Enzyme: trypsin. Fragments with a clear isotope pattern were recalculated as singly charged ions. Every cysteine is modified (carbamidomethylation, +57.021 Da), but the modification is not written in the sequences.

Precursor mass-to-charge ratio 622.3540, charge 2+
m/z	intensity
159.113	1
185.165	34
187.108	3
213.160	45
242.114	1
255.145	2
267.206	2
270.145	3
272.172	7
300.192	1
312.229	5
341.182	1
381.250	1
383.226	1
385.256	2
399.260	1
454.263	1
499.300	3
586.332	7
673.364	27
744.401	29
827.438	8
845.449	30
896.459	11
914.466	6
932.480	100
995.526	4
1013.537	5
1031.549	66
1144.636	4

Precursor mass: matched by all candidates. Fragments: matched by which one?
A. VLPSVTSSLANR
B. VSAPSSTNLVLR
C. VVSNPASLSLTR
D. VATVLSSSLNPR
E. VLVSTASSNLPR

VLVSTASSNLPR, candidate E.

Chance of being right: 0.99
Matched peaks: 272.172 is y2 | 385.256 is y3 | 499.300 is y4 | 586.332 is y5 | 673.364 is y6 | 744.401 is y7 | 845.449 is y8 | 932.480 is y9 | 1031.549 is y10 | 1144.636 is y11 | 213.160 is b2 | 312.229 is b3 | 399.260 is b4 | 255.145 is y2-17 | 827.438 is y8-18 | 914.466 is y9-18 | 1013.537 is y10-18 | 381.250 is b4-18 | 185.165 is a2 | 159.113 is VS-28 internal | 187.108 is VS internal | 300.192 is LVS internal